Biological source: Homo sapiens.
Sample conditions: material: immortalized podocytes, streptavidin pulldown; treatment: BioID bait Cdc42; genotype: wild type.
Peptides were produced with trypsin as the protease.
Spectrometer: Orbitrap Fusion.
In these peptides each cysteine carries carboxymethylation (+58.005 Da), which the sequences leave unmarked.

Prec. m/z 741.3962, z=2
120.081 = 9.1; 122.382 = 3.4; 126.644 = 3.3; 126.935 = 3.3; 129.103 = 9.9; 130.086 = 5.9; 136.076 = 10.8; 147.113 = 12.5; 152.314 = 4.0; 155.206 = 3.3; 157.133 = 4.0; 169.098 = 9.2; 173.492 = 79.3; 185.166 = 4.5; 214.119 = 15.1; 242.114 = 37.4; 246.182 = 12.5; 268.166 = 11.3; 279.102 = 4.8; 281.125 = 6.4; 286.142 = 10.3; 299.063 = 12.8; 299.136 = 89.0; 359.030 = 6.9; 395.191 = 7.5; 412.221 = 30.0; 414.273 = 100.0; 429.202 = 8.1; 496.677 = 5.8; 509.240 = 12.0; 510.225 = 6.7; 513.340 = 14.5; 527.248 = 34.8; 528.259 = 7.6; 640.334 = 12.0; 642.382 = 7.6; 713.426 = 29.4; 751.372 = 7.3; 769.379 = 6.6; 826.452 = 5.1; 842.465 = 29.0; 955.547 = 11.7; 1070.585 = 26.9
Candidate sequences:
#1 (+27.99)-NVGLDIEAEVPAVK (80%)
#2 other (20%)
Fragment matches: 129.103 = y1-H2O, 130.086 = y1-NH3, 147.113 = y1, 169.098 = int PA, 214.119 = a2, 242.114 = b2, 246.182 = y2, 268.166 = int VPA, 281.125 = b3-H2O, 286.142 = int GLD, 299.136 = b3, 395.191 = b4-NH3, 412.221 = b4, 414.273 = y4, 429.202 = int DIEA, 509.240 = b5-H2O, 510.225 = b5-NH3, 513.340 = y5, 527.248 = b5, 640.334 = b6, 642.382 = y6, 713.426 = y7, 751.372 = b7-H2O, 769.379 = b7, 842.465 = y8, 955.547 = y9, 1070.585 = y10